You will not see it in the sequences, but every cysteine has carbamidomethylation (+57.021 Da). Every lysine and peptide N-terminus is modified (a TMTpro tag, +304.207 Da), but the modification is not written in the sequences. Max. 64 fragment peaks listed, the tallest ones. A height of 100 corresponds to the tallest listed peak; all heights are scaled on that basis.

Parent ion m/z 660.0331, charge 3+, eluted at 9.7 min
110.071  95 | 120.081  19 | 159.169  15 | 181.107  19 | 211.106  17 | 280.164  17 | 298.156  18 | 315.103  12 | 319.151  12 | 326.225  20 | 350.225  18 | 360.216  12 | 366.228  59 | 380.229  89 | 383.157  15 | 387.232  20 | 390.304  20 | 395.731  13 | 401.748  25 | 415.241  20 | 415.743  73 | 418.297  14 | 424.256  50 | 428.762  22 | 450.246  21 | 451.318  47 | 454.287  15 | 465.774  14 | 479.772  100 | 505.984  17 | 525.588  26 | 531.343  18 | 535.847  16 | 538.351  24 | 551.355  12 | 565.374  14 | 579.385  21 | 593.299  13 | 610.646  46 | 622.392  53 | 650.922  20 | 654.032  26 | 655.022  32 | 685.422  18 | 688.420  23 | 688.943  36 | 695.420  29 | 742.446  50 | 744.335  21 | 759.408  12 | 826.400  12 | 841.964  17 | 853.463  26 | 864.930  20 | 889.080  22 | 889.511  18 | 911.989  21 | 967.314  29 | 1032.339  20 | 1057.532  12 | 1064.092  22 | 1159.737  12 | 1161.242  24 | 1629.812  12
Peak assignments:
110.071,imm. H
120.081,imm. F
380.229,b4++
415.743,b5++
451.318,y1
479.772,b6++
565.374,b2
622.392,b3
654.032,precursor-H2O+++
685.422,y3
742.446,y4
889.511,y5
Putative peptide: FLGHAQMFGSFK
Confidence in the match: 0.98
Modified residues: only the fixed ones | Molecular formula: C81[13C]14H142N18[15N]4O21S | Calculated monoisotopic mass: 1977.0792 Da | Precursor error: -0.9 ppm | Order taken from the database: F1-L2, S10-F11

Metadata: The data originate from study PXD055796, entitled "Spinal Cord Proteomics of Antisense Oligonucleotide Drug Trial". Organism of origin: Homo sapiens. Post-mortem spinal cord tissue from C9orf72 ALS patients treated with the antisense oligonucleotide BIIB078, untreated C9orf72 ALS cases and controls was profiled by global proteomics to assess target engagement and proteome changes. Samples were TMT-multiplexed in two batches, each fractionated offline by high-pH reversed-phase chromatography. Sample conditions: run type: fraction series; material: spinal cord tissue; extract: high-pH reversed-phase peptide fraction; fraction: 49. Protease used: trypsin. Fragmentation by HCD; spectra measured on Orbitrap Astral.